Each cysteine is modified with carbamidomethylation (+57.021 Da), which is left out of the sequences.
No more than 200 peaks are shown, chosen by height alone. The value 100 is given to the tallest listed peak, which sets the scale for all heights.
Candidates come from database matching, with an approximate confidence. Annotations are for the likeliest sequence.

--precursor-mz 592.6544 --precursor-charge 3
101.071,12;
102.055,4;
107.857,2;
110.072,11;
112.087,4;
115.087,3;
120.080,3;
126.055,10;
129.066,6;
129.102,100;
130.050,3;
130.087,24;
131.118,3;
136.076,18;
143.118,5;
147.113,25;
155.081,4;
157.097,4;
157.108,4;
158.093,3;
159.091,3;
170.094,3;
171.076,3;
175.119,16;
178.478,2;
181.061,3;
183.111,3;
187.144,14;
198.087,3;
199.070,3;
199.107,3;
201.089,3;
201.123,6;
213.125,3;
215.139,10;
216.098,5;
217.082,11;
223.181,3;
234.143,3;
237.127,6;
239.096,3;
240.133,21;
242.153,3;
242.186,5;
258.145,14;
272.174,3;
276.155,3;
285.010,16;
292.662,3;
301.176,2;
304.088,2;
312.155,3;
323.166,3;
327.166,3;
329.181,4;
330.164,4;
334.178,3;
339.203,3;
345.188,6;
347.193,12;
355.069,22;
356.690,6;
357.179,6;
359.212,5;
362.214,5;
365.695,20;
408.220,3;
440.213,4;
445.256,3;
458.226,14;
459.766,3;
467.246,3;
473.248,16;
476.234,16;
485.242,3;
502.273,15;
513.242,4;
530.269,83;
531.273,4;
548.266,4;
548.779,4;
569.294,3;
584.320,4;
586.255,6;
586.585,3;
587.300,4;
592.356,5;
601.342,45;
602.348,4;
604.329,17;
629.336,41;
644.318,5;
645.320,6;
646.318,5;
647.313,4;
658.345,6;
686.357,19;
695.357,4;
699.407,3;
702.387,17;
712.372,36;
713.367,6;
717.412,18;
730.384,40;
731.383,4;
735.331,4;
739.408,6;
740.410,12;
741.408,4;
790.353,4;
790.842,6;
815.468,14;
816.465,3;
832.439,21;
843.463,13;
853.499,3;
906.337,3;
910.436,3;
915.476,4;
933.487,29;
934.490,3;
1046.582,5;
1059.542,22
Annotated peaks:
147.113 → y(1) +K
276.155 → y(2) +E
347.193 → y(3) +A
476.234 → y(4) +E
604.329 → y(5) +K
717.412 → y(6) +L
359.212 → y(6)++
832.439 → y(7) +D
933.487 → y(8) +T
467.246 → y(8)++
1046.582 → y(9) +L
345.188 → b(3) +RST
473.248 → b(4) +Q
237.127 → b(4)++
530.269 → b(5) +G
629.336 → b(6) +V
730.384 → b(7) +T
365.695 → b(7)++
843.463 → b(8) +L
1059.542 → b(10) +TD
129.102 → y(1)-H2O
130.087 → y(1)-NH3
258.145 → y(2)-H2O
329.181 → y(3)-H2O
330.164 → y(3)-NH3
458.226 → y(4)-H2O
587.300 → y(5)-NH3
699.407 → y(6)-H2O
915.476 → y(8)-H2O
513.242 → b(5)-NH3
712.372 → b(7)-H2O
356.690 → b(7)-H2O++
357.179 → b(7)-NH3++
502.273 → a(5)
601.342 → a(6)
702.387 → a(7)
815.468 → a(8)
157.097 → int GV
183.111 → int VT-H2O
187.144 → int TL-CO
199.070 → int TD-H2O
201.089 → int EA
201.123 → int VT
215.139 → int TL
217.082 → int TD
242.186 → int LK
101.071 → imm Q
102.055 → imm E
112.087 → imm R-NH3
531.273 → b(5) 13C
602.348 → a(6) 13C
731.383 → b(7) 13C
816.465 → a(8) 13C
934.490 → y(8) 13C
Shortlist:
1) RSTQGVTLTDLKEAEK [99%]
Formula: C74H130N22O28 | Calculated monoisotopic mass: 1774.9425 Da | Precursor mass error: -0.6 ppm | Share of listed intensity explained: 69% | Bond coverage: 13 of 15 | Protein: Protein phosphatase 1 regulatory subunit 12C (PPP1R12C, Q9BZL4) | Organism: Homo sapiens | Observed mass: 1774.941 Da | Order not shown by the fragments: R1-T3

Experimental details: Organism: Homo sapiens. The sample: material: fibroblast cells; treatment: interleukin 1-beta; extract: nuclear protein fraction; method: data-dependent LC-MS/MS, Q Exactive, label-free. Proteins were proteolysed with trypsin. Fragmentation method: HCD.